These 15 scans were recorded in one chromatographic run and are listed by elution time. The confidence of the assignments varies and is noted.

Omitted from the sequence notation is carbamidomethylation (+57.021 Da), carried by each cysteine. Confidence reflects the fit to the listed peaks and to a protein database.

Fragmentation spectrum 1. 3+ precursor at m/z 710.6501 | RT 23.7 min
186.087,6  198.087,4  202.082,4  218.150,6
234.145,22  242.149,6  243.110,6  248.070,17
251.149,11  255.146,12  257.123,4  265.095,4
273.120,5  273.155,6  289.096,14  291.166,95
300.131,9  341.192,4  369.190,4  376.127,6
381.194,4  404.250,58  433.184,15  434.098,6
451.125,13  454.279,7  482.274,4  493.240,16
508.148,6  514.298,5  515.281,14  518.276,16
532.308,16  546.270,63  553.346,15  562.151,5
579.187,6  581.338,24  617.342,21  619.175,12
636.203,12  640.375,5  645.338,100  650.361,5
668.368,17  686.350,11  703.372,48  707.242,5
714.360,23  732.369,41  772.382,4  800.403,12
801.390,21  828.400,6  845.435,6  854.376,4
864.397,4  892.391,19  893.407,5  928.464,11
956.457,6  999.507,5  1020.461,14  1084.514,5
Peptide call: unidentified

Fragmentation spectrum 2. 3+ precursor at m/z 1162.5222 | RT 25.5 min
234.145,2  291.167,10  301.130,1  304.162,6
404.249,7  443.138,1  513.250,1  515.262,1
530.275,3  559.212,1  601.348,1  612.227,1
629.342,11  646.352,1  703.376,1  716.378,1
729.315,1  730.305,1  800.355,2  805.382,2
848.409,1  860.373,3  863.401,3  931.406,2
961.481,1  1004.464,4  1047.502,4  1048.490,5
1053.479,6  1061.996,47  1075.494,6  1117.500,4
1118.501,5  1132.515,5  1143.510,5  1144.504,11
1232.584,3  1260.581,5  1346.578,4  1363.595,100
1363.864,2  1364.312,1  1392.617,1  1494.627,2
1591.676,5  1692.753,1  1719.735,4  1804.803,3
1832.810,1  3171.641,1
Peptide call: no confident match

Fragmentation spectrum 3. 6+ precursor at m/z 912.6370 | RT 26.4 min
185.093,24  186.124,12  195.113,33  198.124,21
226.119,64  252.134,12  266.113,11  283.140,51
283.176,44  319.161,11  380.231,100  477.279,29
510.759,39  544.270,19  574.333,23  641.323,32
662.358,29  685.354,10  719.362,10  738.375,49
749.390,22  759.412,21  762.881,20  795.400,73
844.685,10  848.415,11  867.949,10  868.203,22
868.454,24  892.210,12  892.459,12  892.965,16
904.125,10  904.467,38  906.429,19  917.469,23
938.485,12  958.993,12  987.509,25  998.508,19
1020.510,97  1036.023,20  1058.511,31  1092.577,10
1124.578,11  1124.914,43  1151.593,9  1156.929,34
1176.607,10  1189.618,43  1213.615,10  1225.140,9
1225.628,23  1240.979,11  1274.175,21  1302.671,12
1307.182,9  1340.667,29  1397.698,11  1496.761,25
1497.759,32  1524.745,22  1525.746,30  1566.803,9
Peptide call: unknown

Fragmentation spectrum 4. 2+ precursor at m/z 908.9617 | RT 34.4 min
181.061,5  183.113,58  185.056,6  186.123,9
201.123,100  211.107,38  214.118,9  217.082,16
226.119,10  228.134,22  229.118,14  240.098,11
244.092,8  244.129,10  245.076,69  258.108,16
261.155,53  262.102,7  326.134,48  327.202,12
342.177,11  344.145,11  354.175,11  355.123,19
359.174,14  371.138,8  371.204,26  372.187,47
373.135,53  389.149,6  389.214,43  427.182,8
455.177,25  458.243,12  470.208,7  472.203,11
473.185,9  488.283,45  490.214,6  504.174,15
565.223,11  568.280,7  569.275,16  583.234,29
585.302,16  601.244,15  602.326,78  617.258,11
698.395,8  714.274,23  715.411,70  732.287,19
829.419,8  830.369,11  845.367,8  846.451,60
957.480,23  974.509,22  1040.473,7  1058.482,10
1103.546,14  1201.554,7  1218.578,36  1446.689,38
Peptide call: none found

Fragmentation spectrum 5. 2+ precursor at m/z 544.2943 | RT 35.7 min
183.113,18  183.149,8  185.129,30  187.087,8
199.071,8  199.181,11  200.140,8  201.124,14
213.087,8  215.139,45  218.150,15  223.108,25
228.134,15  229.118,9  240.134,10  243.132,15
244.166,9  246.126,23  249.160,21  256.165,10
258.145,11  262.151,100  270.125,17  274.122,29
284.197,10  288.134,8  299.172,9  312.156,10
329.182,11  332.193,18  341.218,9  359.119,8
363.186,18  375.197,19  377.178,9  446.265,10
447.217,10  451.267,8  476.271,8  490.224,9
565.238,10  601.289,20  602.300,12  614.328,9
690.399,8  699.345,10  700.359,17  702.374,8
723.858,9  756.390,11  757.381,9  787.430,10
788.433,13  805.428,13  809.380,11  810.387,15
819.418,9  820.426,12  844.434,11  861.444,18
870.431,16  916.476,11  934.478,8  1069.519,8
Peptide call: unassigned

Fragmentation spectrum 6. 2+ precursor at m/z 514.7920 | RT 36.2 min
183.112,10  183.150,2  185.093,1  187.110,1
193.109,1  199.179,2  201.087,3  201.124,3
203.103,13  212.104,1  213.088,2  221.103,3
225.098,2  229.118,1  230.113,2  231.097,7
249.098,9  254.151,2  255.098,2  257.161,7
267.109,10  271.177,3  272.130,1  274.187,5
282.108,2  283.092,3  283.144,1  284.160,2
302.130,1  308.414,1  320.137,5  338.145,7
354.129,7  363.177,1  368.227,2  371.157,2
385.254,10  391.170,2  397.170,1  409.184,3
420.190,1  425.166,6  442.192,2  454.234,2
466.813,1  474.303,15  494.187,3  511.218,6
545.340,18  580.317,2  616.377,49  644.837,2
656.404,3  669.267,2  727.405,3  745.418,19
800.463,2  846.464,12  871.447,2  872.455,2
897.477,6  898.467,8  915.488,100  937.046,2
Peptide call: unknown

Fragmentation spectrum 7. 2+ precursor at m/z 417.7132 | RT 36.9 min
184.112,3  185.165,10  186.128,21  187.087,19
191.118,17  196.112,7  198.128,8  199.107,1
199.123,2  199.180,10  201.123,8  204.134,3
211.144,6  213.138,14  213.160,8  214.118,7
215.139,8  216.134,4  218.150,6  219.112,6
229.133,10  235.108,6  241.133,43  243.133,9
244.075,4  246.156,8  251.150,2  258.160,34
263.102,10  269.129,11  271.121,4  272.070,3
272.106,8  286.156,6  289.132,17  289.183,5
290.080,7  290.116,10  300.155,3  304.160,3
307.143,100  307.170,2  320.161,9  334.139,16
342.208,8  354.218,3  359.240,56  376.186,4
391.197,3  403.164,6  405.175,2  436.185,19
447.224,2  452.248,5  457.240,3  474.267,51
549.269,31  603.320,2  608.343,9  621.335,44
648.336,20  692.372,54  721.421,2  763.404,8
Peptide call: WSSDIAR
Estimated probability: 55%
Fragment matches:
359.240,y3
474.267,y4
648.336,y6
229.133,y2-NH3
342.208,y3-NH3
246.156,y2
457.240,y4-NH3

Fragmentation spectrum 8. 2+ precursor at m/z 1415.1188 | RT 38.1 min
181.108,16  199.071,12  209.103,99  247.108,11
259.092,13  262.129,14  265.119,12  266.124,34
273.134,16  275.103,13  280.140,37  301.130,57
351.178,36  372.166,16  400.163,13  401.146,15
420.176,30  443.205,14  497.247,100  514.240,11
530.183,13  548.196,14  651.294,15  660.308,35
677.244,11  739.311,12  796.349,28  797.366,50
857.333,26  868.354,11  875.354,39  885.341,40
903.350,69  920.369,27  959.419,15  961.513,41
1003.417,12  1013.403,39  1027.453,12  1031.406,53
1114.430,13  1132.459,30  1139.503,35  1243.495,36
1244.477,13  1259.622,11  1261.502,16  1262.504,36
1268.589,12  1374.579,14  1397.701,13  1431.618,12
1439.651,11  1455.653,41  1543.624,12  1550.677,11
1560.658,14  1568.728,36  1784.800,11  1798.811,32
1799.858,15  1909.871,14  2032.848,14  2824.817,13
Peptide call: unidentified

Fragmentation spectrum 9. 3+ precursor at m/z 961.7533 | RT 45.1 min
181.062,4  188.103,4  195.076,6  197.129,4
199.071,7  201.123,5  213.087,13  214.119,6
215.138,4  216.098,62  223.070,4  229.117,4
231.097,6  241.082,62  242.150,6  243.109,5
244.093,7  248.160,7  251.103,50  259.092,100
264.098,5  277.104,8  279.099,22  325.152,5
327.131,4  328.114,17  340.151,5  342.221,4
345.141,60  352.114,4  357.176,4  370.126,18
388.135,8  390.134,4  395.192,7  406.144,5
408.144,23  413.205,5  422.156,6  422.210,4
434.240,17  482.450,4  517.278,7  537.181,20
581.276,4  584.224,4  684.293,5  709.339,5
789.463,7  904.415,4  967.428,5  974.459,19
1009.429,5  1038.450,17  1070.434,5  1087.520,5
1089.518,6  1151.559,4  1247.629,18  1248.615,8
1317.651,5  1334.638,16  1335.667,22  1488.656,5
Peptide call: not identified

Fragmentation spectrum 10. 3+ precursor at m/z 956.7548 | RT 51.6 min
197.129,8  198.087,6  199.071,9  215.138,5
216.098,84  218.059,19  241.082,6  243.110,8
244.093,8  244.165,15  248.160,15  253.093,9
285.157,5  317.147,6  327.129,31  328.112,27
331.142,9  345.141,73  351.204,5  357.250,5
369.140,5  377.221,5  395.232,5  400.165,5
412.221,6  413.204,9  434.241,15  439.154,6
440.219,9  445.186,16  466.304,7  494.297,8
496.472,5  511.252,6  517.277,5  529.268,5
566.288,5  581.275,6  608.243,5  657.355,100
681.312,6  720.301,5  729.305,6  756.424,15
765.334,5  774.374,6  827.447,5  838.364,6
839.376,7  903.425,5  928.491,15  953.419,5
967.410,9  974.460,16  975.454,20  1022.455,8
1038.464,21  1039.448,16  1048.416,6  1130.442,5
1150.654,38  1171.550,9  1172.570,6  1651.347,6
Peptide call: unassigned

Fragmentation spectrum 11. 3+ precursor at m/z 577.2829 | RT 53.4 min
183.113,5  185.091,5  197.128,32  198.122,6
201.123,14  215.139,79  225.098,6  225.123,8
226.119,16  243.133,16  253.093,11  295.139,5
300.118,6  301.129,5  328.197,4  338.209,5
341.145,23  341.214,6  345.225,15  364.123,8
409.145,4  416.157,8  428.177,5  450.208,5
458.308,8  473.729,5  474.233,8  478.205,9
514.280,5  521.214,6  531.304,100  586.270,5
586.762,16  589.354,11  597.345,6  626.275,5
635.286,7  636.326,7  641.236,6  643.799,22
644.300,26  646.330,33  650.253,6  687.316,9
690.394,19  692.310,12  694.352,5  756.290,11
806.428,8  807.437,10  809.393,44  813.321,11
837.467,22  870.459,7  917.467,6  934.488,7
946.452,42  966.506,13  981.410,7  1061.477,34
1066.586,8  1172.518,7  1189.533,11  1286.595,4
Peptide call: not identified

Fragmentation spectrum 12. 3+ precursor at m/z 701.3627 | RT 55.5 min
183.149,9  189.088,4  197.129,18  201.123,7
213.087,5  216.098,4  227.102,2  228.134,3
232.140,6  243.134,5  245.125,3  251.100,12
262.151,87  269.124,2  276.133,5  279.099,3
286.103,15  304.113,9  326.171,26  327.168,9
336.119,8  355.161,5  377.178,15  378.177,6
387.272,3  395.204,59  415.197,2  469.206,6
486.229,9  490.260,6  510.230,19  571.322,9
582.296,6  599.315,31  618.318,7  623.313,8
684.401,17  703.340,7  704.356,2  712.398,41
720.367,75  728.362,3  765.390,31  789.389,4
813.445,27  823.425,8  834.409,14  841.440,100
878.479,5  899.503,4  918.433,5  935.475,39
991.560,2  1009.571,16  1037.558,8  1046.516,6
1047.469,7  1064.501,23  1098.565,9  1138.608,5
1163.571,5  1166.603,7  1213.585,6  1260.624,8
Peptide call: unassigned
Some peaks fit a peptide that may have been co-isolated: EREALLEPVETNPLDYGR, charge 3, m/z 701.03; its peaks: y2 232.140, y3 395.204, b3 415.197, b4 486.229, y4 510.230, b5 599.315, y5 623.313, b6 712.398, y6 720.367, y7 834.409, b7 841.440, b9 1037.558, y9 1064.501, y10 1163.571, b10 1166.603, y11 1260.624

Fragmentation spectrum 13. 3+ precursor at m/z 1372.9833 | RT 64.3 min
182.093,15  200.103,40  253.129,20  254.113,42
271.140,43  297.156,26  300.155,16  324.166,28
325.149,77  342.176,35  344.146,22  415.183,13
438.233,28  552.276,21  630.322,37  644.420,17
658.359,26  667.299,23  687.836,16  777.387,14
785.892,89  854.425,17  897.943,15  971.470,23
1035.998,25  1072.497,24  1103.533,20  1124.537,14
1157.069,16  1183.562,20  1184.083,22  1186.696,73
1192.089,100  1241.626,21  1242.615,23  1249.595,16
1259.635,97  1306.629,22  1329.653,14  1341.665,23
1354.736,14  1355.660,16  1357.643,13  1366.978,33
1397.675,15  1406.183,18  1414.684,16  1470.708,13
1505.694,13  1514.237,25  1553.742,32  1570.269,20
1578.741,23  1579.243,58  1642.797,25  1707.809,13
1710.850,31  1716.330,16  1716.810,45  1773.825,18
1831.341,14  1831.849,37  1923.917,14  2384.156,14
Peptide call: no confident match

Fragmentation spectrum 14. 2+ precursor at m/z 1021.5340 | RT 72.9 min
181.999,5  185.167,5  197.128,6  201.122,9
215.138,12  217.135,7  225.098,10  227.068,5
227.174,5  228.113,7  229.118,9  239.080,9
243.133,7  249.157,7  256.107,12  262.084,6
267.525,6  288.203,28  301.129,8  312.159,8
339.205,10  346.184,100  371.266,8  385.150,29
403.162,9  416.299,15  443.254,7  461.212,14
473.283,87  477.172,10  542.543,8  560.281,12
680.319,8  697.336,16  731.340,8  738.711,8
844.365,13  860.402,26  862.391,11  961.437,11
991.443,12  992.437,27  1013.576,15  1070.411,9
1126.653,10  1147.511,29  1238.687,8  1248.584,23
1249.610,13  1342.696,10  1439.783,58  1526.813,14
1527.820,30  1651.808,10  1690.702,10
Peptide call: WSEISPSELAQLLDGLQR
Estimated probability: 90%
Formula: C90H144N24O30 | Protein match: Enkurin domain-containing protein (LMXM_24_0100, E9AWK0)
Fragment matches:
473.283,y4
1439.783,y13
385.150,b3-H2O
1013.576,y9
1526.813,y14
256.107,b2-H2O
1126.653,y10
403.162,b3
1238.687,y11-NH3

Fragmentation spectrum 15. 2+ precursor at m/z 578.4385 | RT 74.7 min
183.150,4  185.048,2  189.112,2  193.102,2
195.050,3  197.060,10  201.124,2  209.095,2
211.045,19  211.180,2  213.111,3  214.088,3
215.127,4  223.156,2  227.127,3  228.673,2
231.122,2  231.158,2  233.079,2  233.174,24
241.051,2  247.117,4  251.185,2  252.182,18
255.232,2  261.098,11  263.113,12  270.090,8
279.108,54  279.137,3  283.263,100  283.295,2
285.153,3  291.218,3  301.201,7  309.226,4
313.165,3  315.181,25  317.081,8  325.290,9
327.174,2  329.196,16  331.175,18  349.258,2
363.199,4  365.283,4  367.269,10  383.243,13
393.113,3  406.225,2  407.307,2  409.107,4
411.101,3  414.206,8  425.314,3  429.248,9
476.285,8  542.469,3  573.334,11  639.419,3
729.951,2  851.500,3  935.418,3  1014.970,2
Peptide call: unassigned

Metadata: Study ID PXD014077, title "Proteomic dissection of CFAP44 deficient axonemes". The biological material was derived from Leishmania mexicana MHOM/GT/2001/U1103. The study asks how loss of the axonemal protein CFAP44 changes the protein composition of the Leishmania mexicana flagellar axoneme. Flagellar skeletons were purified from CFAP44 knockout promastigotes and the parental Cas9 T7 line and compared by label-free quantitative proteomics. Promastigotes extracted with 1% octylglucoside, then 1M NaCl; flagellar skeletons purified by sucrose gradient centrifugation; FASP tryptic digestion; LC-MS/MS on Q Exactive; label-free quantitation (SINQ). Cleaved with trypsin. The fragmentation method was HCD, and the measurements were made on Q Exactive.